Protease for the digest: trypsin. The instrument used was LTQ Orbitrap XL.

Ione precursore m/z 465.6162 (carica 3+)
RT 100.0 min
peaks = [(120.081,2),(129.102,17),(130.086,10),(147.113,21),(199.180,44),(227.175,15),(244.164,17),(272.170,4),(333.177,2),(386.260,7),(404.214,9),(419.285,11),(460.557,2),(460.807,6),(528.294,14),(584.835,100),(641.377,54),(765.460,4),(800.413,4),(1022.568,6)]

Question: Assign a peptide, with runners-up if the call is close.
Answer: ILLVRPAVEAGEK (99%)

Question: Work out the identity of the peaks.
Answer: 129.102 [y1-H2O]; 130.086 [y1-NH3]; 147.113 [y1]; 199.180 [a2]; 227.175 [b2]; 333.177 [y3]; 404.214 [y4]; 528.294 [y10(2+)]; 584.835 [y11(2+)]; 641.377 [y12(2+)]; 800.413 [y8]

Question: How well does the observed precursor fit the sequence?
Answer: theoretical_mz=465.6170; error=-1.8 ppm.

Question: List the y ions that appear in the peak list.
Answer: y1, y3, y4, y8, y10, y11 and y12.